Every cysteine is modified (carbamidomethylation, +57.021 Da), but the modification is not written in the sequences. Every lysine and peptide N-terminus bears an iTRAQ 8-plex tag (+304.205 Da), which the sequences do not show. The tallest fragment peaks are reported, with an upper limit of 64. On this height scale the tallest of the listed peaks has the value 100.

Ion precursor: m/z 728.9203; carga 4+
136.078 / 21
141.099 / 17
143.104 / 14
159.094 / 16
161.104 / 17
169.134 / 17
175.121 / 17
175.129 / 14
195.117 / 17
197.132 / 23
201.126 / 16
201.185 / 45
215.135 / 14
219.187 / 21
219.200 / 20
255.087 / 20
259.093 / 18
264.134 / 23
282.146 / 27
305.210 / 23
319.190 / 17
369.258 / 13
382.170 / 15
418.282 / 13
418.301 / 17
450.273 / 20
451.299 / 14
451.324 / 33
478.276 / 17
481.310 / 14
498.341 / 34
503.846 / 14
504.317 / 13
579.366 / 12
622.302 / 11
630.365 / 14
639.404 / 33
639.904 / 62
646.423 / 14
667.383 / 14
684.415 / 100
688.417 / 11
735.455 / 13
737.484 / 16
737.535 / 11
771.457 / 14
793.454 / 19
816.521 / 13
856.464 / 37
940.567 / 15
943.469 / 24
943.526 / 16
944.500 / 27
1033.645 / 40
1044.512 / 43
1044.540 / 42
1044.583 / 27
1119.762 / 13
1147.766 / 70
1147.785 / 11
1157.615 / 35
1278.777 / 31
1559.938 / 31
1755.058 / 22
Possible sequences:
  KPSLLMPPSPVITSGDWPLLR (99%)
Modifications: only the fixed ones
Formula: C121[13C]14H222N32[15N]2O34S
Calculated mass: 2911.6819 Da
Explained intensity: 40%
Bonds covered: 10 of 20
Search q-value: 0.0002
Identified fragments: immonium W at 159.094; y1 at 175.121; internal PPS-H2O at 264.134; internal PPS at 282.146; whole tag at 305.210; b1 2+ at 369.258; y4-NH3 at 481.310; y4 at 498.341; b6 2+ at 639.904; y5-NH3 at 667.383; y5 at 684.415; b9-H2O 2+ at 771.457; y7 at 856.464; y9 at 1044.540; a5 at 1119.762; b5 at 1147.766; y10 at 1157.615; b9 at 1559.938

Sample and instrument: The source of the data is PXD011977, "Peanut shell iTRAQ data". The sample originates from Arachis hypogaea. The sample: run type: fraction series; material: shell; extract: high-pH reversed-phase peptide fraction; itraq channels: mixed treatment conditions. The protein sample was treated with trypsin for digestion. The peptides were measured on TripleTOF 5600.